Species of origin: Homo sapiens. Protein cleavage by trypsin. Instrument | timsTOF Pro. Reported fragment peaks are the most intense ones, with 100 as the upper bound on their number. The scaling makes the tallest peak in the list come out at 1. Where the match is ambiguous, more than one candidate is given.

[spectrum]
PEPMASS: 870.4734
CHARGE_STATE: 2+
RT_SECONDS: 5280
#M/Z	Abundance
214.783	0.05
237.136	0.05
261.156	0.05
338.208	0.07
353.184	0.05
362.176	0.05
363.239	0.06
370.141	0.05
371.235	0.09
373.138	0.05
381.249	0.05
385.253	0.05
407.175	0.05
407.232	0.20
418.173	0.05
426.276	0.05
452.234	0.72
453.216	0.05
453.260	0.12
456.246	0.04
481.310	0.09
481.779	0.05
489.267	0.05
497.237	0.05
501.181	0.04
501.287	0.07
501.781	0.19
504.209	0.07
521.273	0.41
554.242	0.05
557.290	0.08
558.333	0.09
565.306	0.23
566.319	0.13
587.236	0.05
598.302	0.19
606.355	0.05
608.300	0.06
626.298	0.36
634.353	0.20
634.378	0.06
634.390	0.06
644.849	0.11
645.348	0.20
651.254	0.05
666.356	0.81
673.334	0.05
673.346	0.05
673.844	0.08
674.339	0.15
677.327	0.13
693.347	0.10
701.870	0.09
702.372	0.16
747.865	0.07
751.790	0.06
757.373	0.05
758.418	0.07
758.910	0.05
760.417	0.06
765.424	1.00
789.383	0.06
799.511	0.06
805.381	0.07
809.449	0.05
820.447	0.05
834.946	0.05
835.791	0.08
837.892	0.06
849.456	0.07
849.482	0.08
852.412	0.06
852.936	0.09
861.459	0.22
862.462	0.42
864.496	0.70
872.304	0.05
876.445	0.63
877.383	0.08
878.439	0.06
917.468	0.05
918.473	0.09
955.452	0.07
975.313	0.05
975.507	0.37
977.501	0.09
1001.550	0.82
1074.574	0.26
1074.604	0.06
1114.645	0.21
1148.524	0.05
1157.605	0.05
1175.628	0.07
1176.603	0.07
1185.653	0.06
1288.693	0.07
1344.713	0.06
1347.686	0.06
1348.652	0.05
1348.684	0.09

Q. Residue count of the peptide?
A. It has 14 residues.

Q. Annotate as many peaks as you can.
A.
mz,ion
452.23,y3
565.31,y4
666.36,y5
765.42,y6
864.50,y7
1001.55,y8
501.29,y8^2
1114.65,y9
701.87,y11^2
758.42,y12^2
338.21,b3
626.30,b5
876.45,b7
975.51,b8
1074.57,b9
1175.63,b10
1288.69,b11
644.85,b11^2
693.35,y11-17^2
1157.61,b10-18
598.30,a5
861.46,precursor-18^2
237.14,internal HV

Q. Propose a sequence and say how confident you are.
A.
1. [Gln->pyro-Glu]-QLLNC[Propionamide]LHVVTLYNR	very high, 99%

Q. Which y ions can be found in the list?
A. y3, y4, y5, y6, y7, y8, y9, y11 and y12.